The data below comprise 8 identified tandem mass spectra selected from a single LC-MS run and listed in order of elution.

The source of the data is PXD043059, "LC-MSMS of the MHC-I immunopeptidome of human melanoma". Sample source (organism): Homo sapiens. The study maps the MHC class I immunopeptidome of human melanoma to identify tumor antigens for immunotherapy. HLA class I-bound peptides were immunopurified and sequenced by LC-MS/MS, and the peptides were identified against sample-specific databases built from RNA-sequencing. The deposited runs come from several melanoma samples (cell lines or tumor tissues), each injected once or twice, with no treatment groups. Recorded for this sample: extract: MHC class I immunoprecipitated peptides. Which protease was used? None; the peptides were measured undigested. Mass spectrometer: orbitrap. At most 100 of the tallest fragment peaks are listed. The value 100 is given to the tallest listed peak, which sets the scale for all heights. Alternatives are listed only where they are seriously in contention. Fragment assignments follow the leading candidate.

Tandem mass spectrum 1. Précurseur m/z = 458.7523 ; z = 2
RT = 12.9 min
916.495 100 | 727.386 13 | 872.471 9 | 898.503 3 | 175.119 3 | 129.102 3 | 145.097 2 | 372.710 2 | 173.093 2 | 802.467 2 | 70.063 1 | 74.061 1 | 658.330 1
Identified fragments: 175.12 (y1); 372.71 (y7^2); 173.09 (b2); 727.39 (y7-NH3); 74.06 (a1); 145.10 (a2); 916.50 (p); 70.06 (imm P)
Possible identities:
1. TAPTRGSAR, 0.90
Precursor error: +1.5 ppm
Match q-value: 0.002
Order not shown by the fragments: T1-A2, P3-A8

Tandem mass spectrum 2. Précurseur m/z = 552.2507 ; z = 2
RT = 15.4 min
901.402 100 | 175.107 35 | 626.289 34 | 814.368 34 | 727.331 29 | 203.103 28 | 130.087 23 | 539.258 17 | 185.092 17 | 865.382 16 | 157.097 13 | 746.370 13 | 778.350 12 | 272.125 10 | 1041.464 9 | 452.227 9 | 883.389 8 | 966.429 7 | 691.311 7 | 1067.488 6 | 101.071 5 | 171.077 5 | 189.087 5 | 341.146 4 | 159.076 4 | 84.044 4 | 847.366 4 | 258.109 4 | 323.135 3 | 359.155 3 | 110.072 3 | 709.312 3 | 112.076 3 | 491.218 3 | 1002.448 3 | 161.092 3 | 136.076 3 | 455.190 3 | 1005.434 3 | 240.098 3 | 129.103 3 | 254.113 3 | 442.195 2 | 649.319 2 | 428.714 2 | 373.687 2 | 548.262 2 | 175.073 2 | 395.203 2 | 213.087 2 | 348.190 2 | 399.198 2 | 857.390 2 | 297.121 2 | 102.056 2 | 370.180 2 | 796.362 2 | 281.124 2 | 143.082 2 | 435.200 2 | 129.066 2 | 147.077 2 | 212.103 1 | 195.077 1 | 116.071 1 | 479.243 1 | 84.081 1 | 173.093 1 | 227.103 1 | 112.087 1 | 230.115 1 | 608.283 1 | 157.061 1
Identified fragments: 395.20 (y3); 452.23 (y4); 539.26 (y5); 626.29 (y6); 727.33 (y7); 814.37 (y8); 901.40 (y9); 1002.45 (y10); 203.10 (b2); 435.20 (y4-NH3); 608.28 (y6-H2O); 796.36 (y8-H2O); 883.39 (y9-H2O); 442.20 (y9-H2O^2); 185.09 (b2-H2O); 272.13 (b3-H2O); 359.16 (b4-H2O); 175.11 (a2); 147.08 (SS-CO internal); 157.06 (SS-H2O internal); 161.09 (TS-CO internal); 171.08 (TS-H2O internal); 175.07 (SS internal); 189.09 (TS internal); 112.09 (imm R-NH3); 136.08 (imm Y)
Possible identities:
1. TTSSTSSGGYR, 0.99
Precursor error: -2.0 ppm
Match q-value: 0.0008
Order not shown by the fragments: G9-R11

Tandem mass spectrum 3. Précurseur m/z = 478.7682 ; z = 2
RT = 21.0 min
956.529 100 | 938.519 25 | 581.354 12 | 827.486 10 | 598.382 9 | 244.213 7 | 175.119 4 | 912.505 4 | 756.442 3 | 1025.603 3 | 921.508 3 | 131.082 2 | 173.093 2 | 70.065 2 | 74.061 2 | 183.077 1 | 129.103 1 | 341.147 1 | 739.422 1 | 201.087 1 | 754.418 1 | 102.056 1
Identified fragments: 175.12 (y1); 598.38 (y5); 756.44 (y7); 827.49 (y8); 201.09 (b2); 581.35 (y5-NH3); 739.42 (y7-NH3); 183.08 (b2-H2O); 341.15 (b4-H2O); 102.06 (a1); 173.09 (a2); 956.53 (p); 70.07 (imm P); 74.06 (imm T)
Possible identities:
1. EAGTPGRLR, 0.99
Precursor error: +2.0 ppm
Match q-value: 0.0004
Order not shown by the fragments: G3-T4, P5-L8

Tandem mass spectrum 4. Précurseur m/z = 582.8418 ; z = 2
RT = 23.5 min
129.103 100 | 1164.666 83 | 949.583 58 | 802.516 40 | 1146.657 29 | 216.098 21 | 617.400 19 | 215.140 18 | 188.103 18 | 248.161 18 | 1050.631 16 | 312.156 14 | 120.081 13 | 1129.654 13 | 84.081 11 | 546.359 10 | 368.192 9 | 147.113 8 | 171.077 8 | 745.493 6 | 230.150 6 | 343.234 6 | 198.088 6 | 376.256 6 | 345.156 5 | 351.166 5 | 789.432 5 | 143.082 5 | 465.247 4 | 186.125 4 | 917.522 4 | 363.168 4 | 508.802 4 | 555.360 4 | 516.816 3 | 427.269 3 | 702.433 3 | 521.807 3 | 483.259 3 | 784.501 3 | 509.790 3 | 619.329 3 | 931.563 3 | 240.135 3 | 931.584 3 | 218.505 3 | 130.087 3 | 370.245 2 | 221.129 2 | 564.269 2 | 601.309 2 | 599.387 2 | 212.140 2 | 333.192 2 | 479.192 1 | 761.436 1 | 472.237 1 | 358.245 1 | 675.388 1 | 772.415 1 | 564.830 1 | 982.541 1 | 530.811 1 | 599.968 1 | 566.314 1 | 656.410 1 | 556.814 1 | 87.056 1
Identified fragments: 147.11 (y1); 248.16 (y2); 376.26 (y3); 546.36 (y5); 617.40 (y6); 745.49 (y7); 802.52 (y8); 949.58 (y9); 1050.63 (y10); 216.10 (b2); 363.17 (b3); 789.43 (b8); 917.52 (b9); 509.79 (b10^2); 129.10 (y1-H2O); 130.09 (y1-NH3); 230.15 (y2-H2O); 358.25 (y3-H2O); 599.39 (y6-H2O); 784.50 (y8-H2O); 516.82 (y10-H2O^2); 198.09 (b2-H2O); 345.16 (b3-H2O); 601.31 (b6-H2O); 87.06 (a1); 188.10 (a2); 761.44 (a8); 186.13 (GK internal); 333.19 (FGK internal); 343.23 (IKT internal); 370.25 (KAGI internal); 84.08 (imm K-NH3); 120.08 (imm F)
Possible identities:
1. NTFGKAGIKTK, 0.99
Precursor error: +2.4 ppm
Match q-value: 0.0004
Order not shown by the fragments: G7-I8

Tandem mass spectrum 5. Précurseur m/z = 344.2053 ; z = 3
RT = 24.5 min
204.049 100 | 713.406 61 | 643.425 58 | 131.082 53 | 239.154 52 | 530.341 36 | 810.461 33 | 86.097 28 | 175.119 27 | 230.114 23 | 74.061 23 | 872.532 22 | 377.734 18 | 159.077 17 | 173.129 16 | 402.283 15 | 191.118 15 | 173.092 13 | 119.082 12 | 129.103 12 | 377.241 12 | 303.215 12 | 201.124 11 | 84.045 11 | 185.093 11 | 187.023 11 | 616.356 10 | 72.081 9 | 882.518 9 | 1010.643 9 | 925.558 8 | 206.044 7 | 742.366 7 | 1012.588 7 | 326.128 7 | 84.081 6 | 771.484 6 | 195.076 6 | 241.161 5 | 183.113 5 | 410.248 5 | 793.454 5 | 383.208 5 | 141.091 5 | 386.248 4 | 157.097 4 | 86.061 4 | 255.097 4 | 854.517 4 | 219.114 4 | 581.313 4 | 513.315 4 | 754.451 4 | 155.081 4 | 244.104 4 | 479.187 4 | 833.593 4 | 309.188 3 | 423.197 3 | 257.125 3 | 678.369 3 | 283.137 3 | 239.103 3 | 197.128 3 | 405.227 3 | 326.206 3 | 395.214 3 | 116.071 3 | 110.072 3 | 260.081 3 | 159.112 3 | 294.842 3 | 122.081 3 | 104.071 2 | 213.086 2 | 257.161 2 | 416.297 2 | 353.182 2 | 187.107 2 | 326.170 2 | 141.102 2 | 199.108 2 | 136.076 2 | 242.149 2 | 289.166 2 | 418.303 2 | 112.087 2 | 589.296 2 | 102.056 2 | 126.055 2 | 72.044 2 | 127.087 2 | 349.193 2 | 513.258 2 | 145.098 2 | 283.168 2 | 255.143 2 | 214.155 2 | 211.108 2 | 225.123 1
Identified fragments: 175.12 (y1); 303.22 (y2); 402.28 (y3); 530.34 (y4); 643.43 (y5); 771.48 (y6); 386.25 (y6^2); 872.53 (y7); 159.08 (b2); 513.32 (y4-NH3); 257.16 (y4-NH3^2); 754.45 (y6-NH3); 377.73 (y6-NH3^2); 854.52 (y7-H2O); 925.56 (y8-H2O); 131.08 (a2); 72.08 (imm V); 74.06 (imm T); 84.05 (imm Q-NH3); 84.08 (imm K-NH3); 86.10 (imm L/I); 112.09 (imm R-NH3)
Possible identities:
1. SATQIQVKR, 0.99
Precursor error: +0.9 ppm
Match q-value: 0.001
Order not shown by the fragments: S1-A2

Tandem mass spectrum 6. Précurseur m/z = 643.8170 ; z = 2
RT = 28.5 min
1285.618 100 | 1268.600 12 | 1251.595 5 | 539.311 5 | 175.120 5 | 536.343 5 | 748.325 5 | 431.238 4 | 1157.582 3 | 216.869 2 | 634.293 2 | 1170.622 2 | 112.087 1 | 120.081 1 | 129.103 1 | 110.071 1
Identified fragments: 175.12 (y1); 539.31 (y4); 1157.58 (y9); 748.33 (b6); 110.07 (imm H); 112.09 (imm R-NH3); 120.08 (imm F)
Possible identities:
1. EAFREDLHNR, 0.90
Precursor error: +2.4 ppm
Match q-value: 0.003
Order not shown by the fragments: A2-D6, L7-N9

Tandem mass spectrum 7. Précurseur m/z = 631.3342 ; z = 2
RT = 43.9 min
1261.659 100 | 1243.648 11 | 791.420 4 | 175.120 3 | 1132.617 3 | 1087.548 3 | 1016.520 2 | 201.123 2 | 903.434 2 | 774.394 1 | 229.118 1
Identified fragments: 175.12 (y1); 791.42 (y6); 1132.62 (y9); 229.12 (b2); 1087.55 (b9); 774.39 (y6-NH3); 903.43 (y7-NH3); 1016.52 (y8-NH3); 201.12 (a2); 1261.66 (p)
Possible identities:
1. EVLETRVMER, 0.90
Precursor error: +3.3 ppm
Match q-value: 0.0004
Order not shown by the fragments: L3-E4, T5-E9

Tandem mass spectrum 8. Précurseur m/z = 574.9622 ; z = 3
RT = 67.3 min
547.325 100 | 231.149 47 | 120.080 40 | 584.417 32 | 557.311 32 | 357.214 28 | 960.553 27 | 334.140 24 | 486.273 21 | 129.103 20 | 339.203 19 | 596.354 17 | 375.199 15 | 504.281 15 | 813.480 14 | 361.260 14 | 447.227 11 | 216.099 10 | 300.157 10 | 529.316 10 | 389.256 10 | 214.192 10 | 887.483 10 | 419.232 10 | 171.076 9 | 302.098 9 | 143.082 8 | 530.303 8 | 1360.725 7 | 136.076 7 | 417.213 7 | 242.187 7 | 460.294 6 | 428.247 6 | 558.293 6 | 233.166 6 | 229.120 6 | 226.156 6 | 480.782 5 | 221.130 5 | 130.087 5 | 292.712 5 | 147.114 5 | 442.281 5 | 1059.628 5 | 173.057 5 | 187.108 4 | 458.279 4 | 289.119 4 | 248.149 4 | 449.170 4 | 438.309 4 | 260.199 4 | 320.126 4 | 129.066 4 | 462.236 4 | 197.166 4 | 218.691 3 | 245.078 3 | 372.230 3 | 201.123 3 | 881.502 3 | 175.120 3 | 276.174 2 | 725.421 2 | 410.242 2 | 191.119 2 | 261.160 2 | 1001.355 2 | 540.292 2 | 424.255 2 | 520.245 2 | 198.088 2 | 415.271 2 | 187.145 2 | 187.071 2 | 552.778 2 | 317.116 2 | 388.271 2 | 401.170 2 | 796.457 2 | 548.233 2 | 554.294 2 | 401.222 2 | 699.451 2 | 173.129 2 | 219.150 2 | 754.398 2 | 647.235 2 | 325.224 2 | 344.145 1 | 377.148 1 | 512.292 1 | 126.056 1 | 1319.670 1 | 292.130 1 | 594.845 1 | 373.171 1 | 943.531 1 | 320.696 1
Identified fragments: 147.11 (y1); 260.20 (y2); 584.42 (y5); 292.71 (y5^2); 699.45 (y6); 813.48 (y7); 960.55 (y8); 480.78 (y8^2); 1059.63 (y9); 594.85 (y10^2); 1360.73 (y12); 754.40 (y13^2); 216.10 (b2); 129.10 (y1-H2O); 130.09 (y1-NH3); 242.19 (y2-H2O); 796.46 (y7-NH3); 943.53 (y8-NH3); 198.09 (b2-H2O); 647.24 (b6-NH3); 302.10 (GDE internal); 320.13 (FGD internal); 325.22 (PKV internal); 344.15 (DEV internal); 377.15 (FND internal); 401.17 (GDEV internal); 438.31 (PKVL internal); 449.17 (FGDE internal); 120.08 (imm F)
Possible identities:
1. NTFGDEVFNDPKVLK, 0.99
Precursor error: +1.3 ppm
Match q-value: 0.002
Order not shown by the fragments: N1-T2, G4-D5, P11-V13